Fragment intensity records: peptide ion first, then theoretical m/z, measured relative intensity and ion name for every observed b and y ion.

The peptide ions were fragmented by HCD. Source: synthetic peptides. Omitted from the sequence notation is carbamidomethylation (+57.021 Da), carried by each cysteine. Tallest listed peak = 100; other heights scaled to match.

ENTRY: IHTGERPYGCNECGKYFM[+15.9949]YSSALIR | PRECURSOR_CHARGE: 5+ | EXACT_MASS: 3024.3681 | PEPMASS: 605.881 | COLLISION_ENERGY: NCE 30
MZ	Height	Annotation
559.356	100.00	y5
251.150	45.02	b2
646.388	36.94	y6
472.324	28.42	y4
401.287	24.78	y3
809.452	17.65	y7
643.291	17.11	b11^2
641.614	15.17	b16^3
690.637	14.05	b17^3
288.203	12.59	y2
691.306	11.99	y17^3
586.269	11.52	b10^2
175.119	11.27	y1
707.812	9.55	b12^2
806.387	7.86	y13^2
726.371	6.85	y12^2
352.198	6.23	b3
587.259	6.22	b15^3
506.254	6.06	b9^2
880.386	5.50	b15^2
816.338	5.50	b14^2
739.649	5.32	b18^3
472.210	3.74	b12^3
538.262	3.36	b5
787.827	3.19	b13^2
694.363	2.75	b6
477.743	2.21	b8^2
236.666	1.60	y4^2
END

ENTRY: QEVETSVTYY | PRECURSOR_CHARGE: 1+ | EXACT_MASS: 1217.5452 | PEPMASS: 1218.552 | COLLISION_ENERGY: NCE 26
MZ	Height	Annotation
587.267	100.00	b5
674.299	93.99	b6
357.177	93.90	b3
486.219	92.29	b4
874.415	84.91	b8
773.368	82.32	b7
258.108	62.94	b2
1037.479	39.79	b9
545.261	29.00	y4
446.192	26.20	y3
345.145	22.91	y2
733.340	18.35	y6
862.383	13.89	y7
632.293	7.26	y5
961.451	6.63	y8
182.081	2.00	y1
END

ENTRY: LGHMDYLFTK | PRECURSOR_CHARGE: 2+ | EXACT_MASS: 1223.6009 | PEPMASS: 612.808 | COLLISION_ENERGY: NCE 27
MZ	Height	Annotation
527.755	100.00	y8^2
556.266	47.51	y9^2
248.160	34.03	y2
917.444	30.76	y7
308.172	25.51	b3
786.403	19.71	y6
147.113	19.26	y1
977.455	11.76	b8
830.387	10.50	b7
671.376	7.67	y5
717.302	7.62	b6
395.229	6.40	y3
439.212	4.66	b4
554.239	4.53	b5
1111.524	3.47	y9
539.755	3.38	b9^2
1078.503	3.11	b9
508.313	2.94	y4
171.113	2.80	b2
1054.503	2.58	y8
END

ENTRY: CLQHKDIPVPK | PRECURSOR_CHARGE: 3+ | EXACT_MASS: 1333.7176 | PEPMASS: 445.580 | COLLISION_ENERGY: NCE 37
MZ	Height	Annotation
244.166	100.00	y2
147.113	42.38	y1
391.684	14.03	b6^2
782.361	13.77	b6
274.122	10.44	b2
440.287	8.37	y4
895.445	4.22	b7
220.647	3.51	y4^2
343.234	2.88	y3
539.240	2.86	b4
402.181	2.75	b3
448.226	2.41	b7^2
334.171	2.40	b5^2
END